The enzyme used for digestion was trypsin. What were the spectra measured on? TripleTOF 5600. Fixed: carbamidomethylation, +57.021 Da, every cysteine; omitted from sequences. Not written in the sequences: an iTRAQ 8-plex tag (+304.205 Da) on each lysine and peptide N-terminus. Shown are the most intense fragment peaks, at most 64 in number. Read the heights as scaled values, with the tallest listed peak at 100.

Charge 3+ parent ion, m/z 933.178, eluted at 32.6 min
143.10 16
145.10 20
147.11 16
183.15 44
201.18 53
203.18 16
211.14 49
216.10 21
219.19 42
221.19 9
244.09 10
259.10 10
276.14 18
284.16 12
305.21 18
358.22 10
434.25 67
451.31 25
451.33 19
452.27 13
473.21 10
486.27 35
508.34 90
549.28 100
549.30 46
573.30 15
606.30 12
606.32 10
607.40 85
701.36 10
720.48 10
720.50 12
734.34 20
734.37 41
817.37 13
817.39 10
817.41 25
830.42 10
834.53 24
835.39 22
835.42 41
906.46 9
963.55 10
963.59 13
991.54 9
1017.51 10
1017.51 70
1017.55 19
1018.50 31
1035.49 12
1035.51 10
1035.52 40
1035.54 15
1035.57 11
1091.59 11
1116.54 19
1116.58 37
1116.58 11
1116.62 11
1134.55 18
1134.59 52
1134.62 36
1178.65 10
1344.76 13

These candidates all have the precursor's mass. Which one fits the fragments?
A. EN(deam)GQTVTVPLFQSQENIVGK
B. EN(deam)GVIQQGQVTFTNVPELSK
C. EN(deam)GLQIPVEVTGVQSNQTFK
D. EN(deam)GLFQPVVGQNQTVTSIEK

Which one? A, EN(deam)GQTVTVPLFQSQENIVGK. Matches (b and y ions) = 15 for A, 4 for B, 4 for C and 5 for D.

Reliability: very high
Assignments: 451.31 = y1 | 508.34 = y2 | 607.40 = y3 | 720.50 = y4 | 834.53 = y5 | 963.59 = y6 | 1178.65 = y8 | 434.25 = b1 | 549.28 = b2 | 606.30 = b3 | 734.37 = b4 | 835.42 = b5 | 1035.52 = b7 | 1134.59 = b8 | 1344.76 = b10 | 1116.62 = y18-NH3++ | 817.41 = b5-H2O | 1017.51 = b7-H2O | 1018.50 = b7-NH3 | 1116.58 = b8-H2O | 183.15 = internal PL-CO | 211.14 = internal PL | 244.09 = internal EN | 486.27 = internal PLFQ | 573.30 = internal PLFQS | 701.36 = internal PLFQSQ